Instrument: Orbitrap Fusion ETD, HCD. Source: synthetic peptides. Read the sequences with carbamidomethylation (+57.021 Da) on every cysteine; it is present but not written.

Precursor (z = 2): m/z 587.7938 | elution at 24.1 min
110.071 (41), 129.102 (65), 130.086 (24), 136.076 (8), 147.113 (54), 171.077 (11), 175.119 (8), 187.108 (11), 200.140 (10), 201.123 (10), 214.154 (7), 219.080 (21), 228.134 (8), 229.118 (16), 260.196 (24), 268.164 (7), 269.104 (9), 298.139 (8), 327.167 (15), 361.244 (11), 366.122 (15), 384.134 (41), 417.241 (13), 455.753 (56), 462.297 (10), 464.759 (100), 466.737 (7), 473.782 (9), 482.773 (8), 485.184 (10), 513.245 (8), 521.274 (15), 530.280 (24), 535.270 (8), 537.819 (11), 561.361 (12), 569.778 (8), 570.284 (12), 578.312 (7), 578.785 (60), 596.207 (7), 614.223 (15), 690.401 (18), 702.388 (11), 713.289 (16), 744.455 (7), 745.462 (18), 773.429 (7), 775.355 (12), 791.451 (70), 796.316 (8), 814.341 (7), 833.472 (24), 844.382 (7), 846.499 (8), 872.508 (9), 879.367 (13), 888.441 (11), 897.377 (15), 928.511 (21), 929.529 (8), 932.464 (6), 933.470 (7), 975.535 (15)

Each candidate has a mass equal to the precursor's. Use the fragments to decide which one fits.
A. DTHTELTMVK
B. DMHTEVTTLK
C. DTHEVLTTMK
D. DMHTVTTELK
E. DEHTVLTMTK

B, i.e. DMHTEVTTLK.

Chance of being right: 99%
Matched peaks:
m/z 147.113: y1
m/z 260.196: y2
m/z 361.244: y3
m/z 462.297: y4
m/z 561.361: y5
m/z 690.401: y6
m/z 791.451: y7
m/z 928.511: y8
m/z 464.759: y8^2
m/z 530.280: y9^2
m/z 384.134: b3
m/z 485.184: b4
m/z 614.223: b5
m/z 713.289: b6
m/z 814.341: b7
m/z 129.102: y1-H2O
m/z 130.086: y1-NH3
m/z 455.753: y8-H2O^2
m/z 521.274: y9-H2O^2
m/z 366.122: b3-H2O
m/z 596.207: b5-H2O
m/z 897.377: b8-H2O
m/z 219.080: a2
m/z 578.785: p-H2O^2
m/z 201.123: VT internal
m/z 229.118: EV internal
m/z 269.104: MH internal
m/z 110.071: Imm-H
m/z 929.529: y8 iso1